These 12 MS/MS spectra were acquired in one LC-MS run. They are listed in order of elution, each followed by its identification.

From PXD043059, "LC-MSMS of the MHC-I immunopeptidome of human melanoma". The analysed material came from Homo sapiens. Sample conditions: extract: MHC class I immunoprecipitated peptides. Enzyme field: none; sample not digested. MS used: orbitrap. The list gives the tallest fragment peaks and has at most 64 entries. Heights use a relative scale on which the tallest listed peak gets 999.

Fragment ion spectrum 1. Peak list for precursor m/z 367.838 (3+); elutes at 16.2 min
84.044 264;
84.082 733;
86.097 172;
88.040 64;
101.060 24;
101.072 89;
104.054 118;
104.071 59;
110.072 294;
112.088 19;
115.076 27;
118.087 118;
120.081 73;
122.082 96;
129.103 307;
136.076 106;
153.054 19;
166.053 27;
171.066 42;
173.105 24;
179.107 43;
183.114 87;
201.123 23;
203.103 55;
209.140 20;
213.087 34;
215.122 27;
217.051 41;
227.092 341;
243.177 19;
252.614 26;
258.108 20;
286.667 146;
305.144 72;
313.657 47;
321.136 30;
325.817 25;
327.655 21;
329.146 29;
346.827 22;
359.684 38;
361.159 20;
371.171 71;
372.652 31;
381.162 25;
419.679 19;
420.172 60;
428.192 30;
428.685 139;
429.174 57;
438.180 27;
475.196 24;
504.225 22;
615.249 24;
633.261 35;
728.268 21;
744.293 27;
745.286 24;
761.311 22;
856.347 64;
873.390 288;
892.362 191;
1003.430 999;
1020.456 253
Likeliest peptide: KMQEHSDQV
Estimated confidence: 90%
Modifications: none; Elemental formula: C44H72N14O17S; Monoisotopic mass: 1100.4921 Da; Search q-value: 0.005; Taxon: Homo sapiens; Residues whose order the peaks leave open: K1-H5
Annotation: 84.044 [imm E-18]; 84.082 [imm K-17]; 88.040 [imm D]; 101.072 [imm Q]; 104.054 [imm M]; 110.072 [imm H]; 118.087 [y1]; 327.655 [b5^2]; 371.171 [b6^2]; 419.679 [b7-18^2]; 420.172 [b7-17^2]; 428.685 [b7^2]

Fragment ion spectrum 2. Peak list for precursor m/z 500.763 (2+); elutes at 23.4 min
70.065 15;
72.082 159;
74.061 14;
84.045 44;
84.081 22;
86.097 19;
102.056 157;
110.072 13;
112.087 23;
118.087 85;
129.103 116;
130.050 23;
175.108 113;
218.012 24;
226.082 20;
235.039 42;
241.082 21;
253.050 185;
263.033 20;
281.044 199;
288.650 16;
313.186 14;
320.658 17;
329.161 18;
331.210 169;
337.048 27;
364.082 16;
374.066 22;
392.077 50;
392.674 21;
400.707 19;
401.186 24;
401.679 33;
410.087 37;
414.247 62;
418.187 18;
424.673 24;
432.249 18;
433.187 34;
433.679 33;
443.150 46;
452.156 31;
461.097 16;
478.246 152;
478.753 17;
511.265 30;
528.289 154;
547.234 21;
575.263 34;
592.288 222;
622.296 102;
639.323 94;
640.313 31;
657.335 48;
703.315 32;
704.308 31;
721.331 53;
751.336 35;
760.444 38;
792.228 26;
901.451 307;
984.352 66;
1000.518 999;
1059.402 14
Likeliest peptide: (-17.03)-QEARTGRTV
Estimated confidence: 90%
Modifications: cyclisation to pyroglutamate on the N-terminus; Elemental formula: C40H69N15O15; Monoisotopic mass: 999.5098 Da; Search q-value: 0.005; Taxon: Homo sapiens; Residues whose order the peaks leave open: Q1-E2, A3-T5, G6-T8
Annotation: 72.082 [imm V]; 74.061 [imm T]; 84.045 [a1]; 102.056 [imm E]; 112.087 [imm R-17]; 118.087 [y1]; 241.082 [b2]; 414.247 [y4-18]; 432.249 [y4]; 760.444 [y7]; 1000.518 [precursor]

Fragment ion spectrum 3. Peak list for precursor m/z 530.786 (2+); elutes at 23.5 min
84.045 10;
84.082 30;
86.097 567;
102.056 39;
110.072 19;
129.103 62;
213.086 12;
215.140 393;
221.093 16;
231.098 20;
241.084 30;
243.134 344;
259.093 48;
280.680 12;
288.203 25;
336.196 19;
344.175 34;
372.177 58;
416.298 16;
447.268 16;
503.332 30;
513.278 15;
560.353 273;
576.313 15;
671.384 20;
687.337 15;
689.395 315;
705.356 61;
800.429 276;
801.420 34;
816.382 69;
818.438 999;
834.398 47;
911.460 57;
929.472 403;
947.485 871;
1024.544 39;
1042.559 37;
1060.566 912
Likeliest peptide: IEEEGSKRI
Estimated confidence: 99%
Modifications: none; Elemental formula: C44H77N13O17; Monoisotopic mass: 1059.5560 Da; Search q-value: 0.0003; Taxon: Homo sapiens; Residues whose order the peaks leave open: none
Annotation: 84.045 [imm E-18]; 84.082 [imm K-17]; 86.097 [imm L/I]; 102.056 [imm E]; 215.140 [a2]; 231.098 [int. EE-28]; 241.084 [int. EE-18]; 243.134 [b2]; 259.093 [int. EE]; 280.680 [y5^2]; 288.203 [y2]; 336.196 [y6-18^2]; 372.177 [b3]; 416.298 [y3]; 503.332 [y4]; 560.353 [y5]; 671.384 [y6-18]; 689.395 [y6]; 800.429 [y7-18]; 818.438 [y7]; 911.460 [b8-18]; 929.472 [b8]; 947.485 [y8]; 1060.566 [precursor]

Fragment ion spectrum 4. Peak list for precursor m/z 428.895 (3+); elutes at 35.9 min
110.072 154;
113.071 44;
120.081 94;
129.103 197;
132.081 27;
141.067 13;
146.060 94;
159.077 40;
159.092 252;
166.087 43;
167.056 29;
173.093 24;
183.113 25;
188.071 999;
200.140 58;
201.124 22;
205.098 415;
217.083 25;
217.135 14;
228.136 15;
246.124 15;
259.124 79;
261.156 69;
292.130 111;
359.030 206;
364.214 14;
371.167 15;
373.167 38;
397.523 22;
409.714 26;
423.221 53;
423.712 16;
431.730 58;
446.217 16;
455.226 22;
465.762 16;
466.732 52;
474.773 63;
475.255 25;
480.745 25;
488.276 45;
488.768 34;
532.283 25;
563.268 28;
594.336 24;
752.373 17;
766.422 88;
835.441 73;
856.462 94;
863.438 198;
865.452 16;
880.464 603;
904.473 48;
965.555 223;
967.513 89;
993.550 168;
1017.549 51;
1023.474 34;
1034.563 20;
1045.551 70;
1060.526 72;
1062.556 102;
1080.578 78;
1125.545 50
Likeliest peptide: KAKEHTANISW
Estimated confidence: 99%
Modifications: none; Elemental formula: C57H89N17O17; Monoisotopic mass: 1283.6622 Da; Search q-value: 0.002; Taxon: Homo sapiens; Residues whose order the peaks leave open: K1-A2, K3-H5, T6-A7
Annotation: 110.072 [imm H]; 159.092 [imm W]; 173.093 [int. TA]; 183.113 [b2-17]; 200.140 [b2]; 201.124 [int. IS]; 205.098 [y1]; 228.136 [int. NI]; 292.130 [y2]; 423.221 [precursor-17^3]; 431.730 [b8-18^2]; 488.276 [b9-18^2]; 488.768 [b9-17^2]; 532.283 [b10-17^2]; 594.336 [b5]; 766.422 [b7]; 863.438 [b8-17]; 880.464 [b8]; 965.555 [a9]; 993.550 [b9]; 1080.578 [b10]

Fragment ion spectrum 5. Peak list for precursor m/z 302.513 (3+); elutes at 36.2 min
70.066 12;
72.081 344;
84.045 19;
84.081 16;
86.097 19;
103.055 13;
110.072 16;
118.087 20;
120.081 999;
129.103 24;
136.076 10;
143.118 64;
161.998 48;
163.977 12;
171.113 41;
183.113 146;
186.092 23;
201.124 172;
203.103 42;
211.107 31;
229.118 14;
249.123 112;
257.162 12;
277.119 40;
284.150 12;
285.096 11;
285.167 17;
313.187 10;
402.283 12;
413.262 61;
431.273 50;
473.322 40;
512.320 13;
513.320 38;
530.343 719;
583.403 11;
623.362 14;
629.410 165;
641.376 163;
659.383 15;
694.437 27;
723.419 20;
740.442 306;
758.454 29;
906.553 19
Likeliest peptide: FEVGARKV
Estimated confidence: 99%
Modifications: none; Elemental formula: C41H68N12O11; Monoisotopic mass: 904.5131 Da; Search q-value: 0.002; Taxon: Homo sapiens; Residues whose order the peaks leave open: R6-K7
Annotation: 72.081 [imm V]; 84.045 [imm E-18]; 84.081 [imm K-17]; 118.087 [y1]; 120.081 [imm F]; 201.124 [int. EV-28]; 211.107 [int. EV-18]; 229.118 [int. EV]; 249.123 [a2]; 257.162 [y5-17^2]; 277.119 [b2]; 285.167 [int. GAR]; 402.283 [y3]; 413.262 [int. GARK]; 473.322 [y4]; 513.320 [y5-17]; 530.343 [y5]; 629.410 [y6]; 740.442 [y7-18]; 758.454 [y7]

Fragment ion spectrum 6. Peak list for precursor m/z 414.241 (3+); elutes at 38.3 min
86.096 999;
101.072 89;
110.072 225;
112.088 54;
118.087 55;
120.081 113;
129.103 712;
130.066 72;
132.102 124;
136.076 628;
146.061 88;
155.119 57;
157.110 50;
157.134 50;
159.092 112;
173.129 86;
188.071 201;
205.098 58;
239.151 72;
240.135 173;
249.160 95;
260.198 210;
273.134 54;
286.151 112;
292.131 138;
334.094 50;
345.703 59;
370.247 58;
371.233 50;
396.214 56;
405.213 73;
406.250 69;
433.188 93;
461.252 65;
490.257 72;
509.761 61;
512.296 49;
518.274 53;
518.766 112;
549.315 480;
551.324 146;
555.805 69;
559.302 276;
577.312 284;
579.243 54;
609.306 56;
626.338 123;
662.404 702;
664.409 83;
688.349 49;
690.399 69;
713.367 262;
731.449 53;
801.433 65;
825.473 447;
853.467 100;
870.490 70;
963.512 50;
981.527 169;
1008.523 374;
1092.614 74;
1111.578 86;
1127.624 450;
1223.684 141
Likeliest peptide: REKYLYQKI
Estimated confidence: 99%
Modifications: none; Elemental formula: C58H93N15O15; Monoisotopic mass: 1239.6976 Da; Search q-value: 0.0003; Taxon: Homo sapiens; Residues whose order the peaks leave open: R1-E2, K3-Y4
Annotation: 86.096 [imm L/I]; 101.072 [imm Q]; 112.088 [imm R-17]; 132.102 [y1]; 136.076 [imm Y]; 260.198 [y2]; 286.151 [b2]; 345.703 [b5^2]; 370.247 [y3-18]; 371.233 [y3-17]; 405.213 [int. LYQ]; 549.315 [a4]; 551.324 [y4]; 559.302 [b4-18]; 577.312 [b4]; 662.404 [a5]; 664.409 [y5]; 690.399 [b5]; 825.473 [a6]; 853.467 [b6]; 963.512 [b7-18]; 981.527 [b7]

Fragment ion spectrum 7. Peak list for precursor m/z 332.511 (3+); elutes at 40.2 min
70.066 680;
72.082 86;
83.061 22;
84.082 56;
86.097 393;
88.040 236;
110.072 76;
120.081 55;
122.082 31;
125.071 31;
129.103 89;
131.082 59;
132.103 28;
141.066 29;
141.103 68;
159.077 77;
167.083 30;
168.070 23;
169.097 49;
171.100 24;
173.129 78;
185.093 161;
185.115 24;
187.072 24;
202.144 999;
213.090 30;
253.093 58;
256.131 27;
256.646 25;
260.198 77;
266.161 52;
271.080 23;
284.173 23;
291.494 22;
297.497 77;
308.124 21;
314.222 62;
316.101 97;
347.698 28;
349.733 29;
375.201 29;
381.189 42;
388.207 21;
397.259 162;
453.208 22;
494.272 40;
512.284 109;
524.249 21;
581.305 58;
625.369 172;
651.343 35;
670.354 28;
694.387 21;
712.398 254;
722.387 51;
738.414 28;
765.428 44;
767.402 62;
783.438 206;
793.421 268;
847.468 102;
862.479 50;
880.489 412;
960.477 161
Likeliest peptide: DPASLDHKL
Estimated confidence: 99%
Modifications: none; Elemental formula: C43H70N12O15; Monoisotopic mass: 994.5084 Da; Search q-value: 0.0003; Taxon: Homo sapiens; Residues whose order the peaks leave open: none
Annotation: 70.066 [imm P]; 84.082 [imm K-17]; 86.097 [imm L/I]; 88.040 [a1]; 110.072 [imm H]; 131.082 [int. AS-28]; 132.103 [y1]; 141.066 [int. AS-18]; 141.103 [int. PA-28]; 159.077 [int. AS]; 169.097 [int. PA]; 185.093 [a2]; 213.090 [b2]; 253.093 [int. DH]; 256.131 [a3]; 256.646 [y4^2]; 260.198 [y2]; 266.161 [int. HK]; 347.698 [y6-18^2]; 381.189 [int. DHK]; 397.259 [y3]; 453.208 [int. SLDH]; 494.272 [y4-18]; 512.284 [y4]; 625.369 [y5]; 694.387 [y6-18]; 712.398 [y6]; 765.428 [y7-18]; 783.438 [y7]; 862.479 [y8-18]; 880.489 [y8]

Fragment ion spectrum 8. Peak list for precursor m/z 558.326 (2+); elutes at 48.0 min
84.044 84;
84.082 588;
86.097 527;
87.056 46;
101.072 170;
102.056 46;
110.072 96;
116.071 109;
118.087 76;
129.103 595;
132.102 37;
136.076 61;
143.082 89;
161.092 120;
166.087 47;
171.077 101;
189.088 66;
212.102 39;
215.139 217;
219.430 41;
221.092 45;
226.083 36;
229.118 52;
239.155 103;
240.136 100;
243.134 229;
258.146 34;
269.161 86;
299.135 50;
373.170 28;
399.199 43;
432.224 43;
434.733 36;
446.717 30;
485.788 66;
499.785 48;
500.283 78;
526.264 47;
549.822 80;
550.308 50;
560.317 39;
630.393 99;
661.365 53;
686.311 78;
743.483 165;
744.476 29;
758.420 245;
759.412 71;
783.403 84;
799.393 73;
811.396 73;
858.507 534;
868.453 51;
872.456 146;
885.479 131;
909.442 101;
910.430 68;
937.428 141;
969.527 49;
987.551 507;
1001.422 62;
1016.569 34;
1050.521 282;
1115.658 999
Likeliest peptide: KEDLARATLV
Estimated confidence: 99%
Modifications: none; Elemental formula: C48H86N14O16; Monoisotopic mass: 1114.6346 Da; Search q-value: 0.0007; Residues whose order the peaks leave open: A5-T8
Annotation: 84.044 [imm E-18]; 84.082 [imm K-17]; 86.097 [imm L/I]; 102.056 [imm E]; 118.087 [y1]; 240.136 [b2-18]; 258.146 [b2]; 373.170 [b3]; 434.733 [b8-17^2]; 499.785 [b9^2]; 549.822 [precursor-17^2]; 630.393 [y6]; 743.483 [y7]; 858.507 [y8]; 868.453 [b8-17]; 885.479 [b8]; 969.527 [y9-18]; 987.551 [y9]
Likely interfering peptide: LENPTKYHI (2+, m/z 557.80): 132.102 [y1]; 243.134 [b2]; 269.161 [y2]; 432.224 [y3]; 560.317 [y4]; 661.365 [y5]; 758.420 [y6]

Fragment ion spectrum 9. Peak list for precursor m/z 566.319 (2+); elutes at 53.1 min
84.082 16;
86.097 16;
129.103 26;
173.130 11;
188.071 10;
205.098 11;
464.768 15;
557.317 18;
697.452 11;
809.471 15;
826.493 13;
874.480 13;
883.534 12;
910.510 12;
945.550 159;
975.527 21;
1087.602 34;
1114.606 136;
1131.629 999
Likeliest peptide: RTLGLRETW
Estimated confidence: 90%
Modifications: none; Elemental formula: C50H82N16O14; Monoisotopic mass: 1130.6196 Da; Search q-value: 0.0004; Taxon: Homo sapiens; Residues whose order the peaks leave open: L3-R6
Annotation: 86.097 [imm L/I]; 205.098 [y1]; 557.317 [precursor-18^2]; 697.452 [b6]; 809.471 [b7-17]; 826.493 [b7]; 874.480 [y7]; 910.510 [b8-17]; 975.527 [y8]; 1131.629 [precursor]

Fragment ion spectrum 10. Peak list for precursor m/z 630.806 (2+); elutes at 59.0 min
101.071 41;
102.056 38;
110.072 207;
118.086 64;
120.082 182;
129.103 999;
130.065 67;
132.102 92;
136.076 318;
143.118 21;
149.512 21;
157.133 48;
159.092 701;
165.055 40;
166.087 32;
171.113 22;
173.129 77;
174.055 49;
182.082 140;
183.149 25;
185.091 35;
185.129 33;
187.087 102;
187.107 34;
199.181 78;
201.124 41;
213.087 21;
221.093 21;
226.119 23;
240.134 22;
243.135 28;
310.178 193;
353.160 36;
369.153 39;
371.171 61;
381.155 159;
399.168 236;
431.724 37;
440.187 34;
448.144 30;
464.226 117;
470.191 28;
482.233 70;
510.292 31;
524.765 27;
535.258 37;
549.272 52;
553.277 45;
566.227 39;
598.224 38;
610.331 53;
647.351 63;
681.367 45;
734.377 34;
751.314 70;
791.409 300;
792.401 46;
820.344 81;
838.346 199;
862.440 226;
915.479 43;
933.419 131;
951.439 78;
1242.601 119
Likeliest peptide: (-17.03)-QTWAGSHSLKY
Estimated confidence: 99%
Modifications: cyclisation to pyroglutamate on the N-terminus; Elemental formula: C58H81N15O17; Monoisotopic mass: 1259.5935 Da; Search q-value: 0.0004; Taxon: Homo sapiens; Residues whose order the peaks leave open: Q1-T2
Annotation: 101.071 [imm Q]; 110.072 [imm H]; 136.076 [imm Y]; 159.092 [imm W]; 173.129 [int. SL-28]; 182.082 [y1]; 185.091 [a2]; 201.124 [int. SL]; 213.087 [b2]; 310.178 [y2]; 353.160 [int. AGSH]; 369.153 [int. GSHS]; 371.171 [a3]; 381.155 [b3-18]; 399.168 [b3]; 431.724 [y8^2]; 510.292 [y4]; 524.765 [y9^2]; 647.351 [y5]; 734.377 [y6]; 751.314 [b7]; 791.409 [y7]; 820.344 [b8-18]; 838.346 [b8]; 862.440 [y8]; 933.419 [b9-18]; 951.439 [b9]

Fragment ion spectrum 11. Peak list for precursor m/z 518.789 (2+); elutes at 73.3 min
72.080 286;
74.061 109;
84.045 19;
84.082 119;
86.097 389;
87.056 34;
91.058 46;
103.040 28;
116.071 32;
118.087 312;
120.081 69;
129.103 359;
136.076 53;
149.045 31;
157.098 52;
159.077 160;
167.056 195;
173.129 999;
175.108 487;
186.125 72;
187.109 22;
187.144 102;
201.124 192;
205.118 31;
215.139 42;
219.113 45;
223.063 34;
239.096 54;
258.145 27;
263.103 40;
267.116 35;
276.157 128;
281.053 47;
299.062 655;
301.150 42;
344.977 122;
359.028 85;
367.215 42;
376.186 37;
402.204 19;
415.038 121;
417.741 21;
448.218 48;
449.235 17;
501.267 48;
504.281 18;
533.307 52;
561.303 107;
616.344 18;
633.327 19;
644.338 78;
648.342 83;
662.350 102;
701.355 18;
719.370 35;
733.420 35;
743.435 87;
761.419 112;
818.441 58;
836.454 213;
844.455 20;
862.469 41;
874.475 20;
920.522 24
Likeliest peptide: SLGKDFLTGV
Estimated confidence: 99%
Modifications: none; Elemental formula: C47H77N11O15; Monoisotopic mass: 1035.5601 Da; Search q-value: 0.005; Taxon: Homo sapiens; Residues whose order the peaks leave open: S1-L2, K4-D5
Annotation: 72.080 [imm V]; 74.061 [imm T]; 84.082 [imm K-17]; 86.097 [imm L/I]; 118.087 [y1]; 120.081 [imm F]; 157.098 [y2-18]; 159.077 [int. TG]; 173.129 [a2]; 175.108 [y2]; 186.125 [int. GK]; 187.144 [int. LT-28]; 201.124 [b2]; 215.139 [int. LT]; 258.145 [b3]; 263.103 [int. DF]; 276.157 [y3]; 301.150 [int. GKD]; 376.186 [int. DFL]; 448.218 [int. GKDF]; 501.267 [b5]; 504.281 [int. KDFL]; 633.327 [y6-18]; 648.342 [b6]; 761.419 [b7]; 818.441 [y8-18]; 836.454 [y8]; 844.455 [b8-18]; 862.469 [b8]

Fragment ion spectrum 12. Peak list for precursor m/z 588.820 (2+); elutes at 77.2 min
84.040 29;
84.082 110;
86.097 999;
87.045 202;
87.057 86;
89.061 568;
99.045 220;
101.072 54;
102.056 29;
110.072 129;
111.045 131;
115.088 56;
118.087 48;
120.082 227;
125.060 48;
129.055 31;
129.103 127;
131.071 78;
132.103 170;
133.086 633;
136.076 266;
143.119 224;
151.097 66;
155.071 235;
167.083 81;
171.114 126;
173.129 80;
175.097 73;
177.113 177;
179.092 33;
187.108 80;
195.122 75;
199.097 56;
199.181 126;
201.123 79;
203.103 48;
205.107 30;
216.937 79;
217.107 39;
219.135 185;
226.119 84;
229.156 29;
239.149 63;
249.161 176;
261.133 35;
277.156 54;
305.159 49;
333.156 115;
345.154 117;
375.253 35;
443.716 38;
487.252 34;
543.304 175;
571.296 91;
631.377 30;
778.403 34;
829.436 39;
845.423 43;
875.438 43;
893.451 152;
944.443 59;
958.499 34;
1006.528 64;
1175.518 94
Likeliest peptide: GLLDM(+15.99)NKGLSL
Estimated confidence: 99%
Modifications: oxidation on M5; Elemental formula: C50H89N13O17S; Monoisotopic mass: 1175.6220 Da; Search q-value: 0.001; Taxon: Homo sapiens; Residues whose order the peaks leave open: G1-L2, D4-M5, N6-G8
Annotation: 84.082 [imm K-17]; 86.097 [imm L/I]; 87.057 [imm N]; 132.103 [y1]; 143.119 [a2]; 171.114 [b2]; 201.123 [y2-18]; 219.135 [y2]; 631.377 [y6]; 845.423 [b8]; 875.438 [y8-18]; 893.451 [y8]; 958.499 [b9]; 1006.528 [y9]